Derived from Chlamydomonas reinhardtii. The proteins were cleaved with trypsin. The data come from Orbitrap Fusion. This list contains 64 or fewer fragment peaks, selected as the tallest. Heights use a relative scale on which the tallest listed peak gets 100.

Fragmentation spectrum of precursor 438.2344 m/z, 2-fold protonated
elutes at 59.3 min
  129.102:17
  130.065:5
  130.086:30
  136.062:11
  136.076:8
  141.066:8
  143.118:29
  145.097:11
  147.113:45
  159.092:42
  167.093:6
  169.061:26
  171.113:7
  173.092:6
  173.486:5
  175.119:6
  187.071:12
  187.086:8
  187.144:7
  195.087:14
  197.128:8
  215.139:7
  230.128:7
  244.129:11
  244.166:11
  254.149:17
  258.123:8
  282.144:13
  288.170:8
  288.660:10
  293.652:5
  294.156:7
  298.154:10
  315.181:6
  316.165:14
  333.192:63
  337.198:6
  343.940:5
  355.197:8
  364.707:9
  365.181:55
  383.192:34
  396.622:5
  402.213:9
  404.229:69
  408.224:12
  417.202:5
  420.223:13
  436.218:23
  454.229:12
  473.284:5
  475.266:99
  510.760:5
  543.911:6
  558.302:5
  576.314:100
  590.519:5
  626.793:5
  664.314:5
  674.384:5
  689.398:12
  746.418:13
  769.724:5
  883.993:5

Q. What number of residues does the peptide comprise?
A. Residues: 8.

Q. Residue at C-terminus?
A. Lysine, written K.

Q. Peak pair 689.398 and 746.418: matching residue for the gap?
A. The interval measures 57.020 and matches glycine (G), residue mass 57.021.

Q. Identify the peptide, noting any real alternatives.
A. EGLTAAWK
Chance of being right: 99%
Could also be: none found

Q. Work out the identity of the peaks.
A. 129.102 (y1-H2O+); 130.086 (y1-NH3+); 143.118 (internal GL-CO); 145.097 (internal TA-CO); 147.113 (y1+); 159.092 (imm. W); 169.061 (b2-H2O+); 171.113 (internal GL); 173.092 (internal TA); 187.071 (b2+); 187.144 (internal LT-CO); 197.128 (internal LT-H2O); 215.139 (internal LT); 230.128 (internal AW-CO); 244.129 (internal TAA); 258.123 (internal AW); 282.144 (b3-H2O+); 288.660 (y5++); 315.181 (y2-H2O+); 316.165 (y2-NH3+); 333.192 (y2+); 364.707 (y7-H2O++); 383.192 (b4-H2O+); 404.229 (y3+); 454.229 (b5-H2O+); 475.266 (y4+); 558.302 (y5-H2O+); 576.314 (y5+); 689.398 (y6+); 746.418 (y7+)

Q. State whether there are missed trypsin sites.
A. No site was missed.

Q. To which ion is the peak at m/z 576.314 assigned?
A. The ion at m/z 576.314 is y5+, corresponding to the last 5 residues (TAAWK), charge 1+.

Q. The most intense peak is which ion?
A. m/z 576.314, ion y5+, the last 5 residues (TAAWK), charge 1+.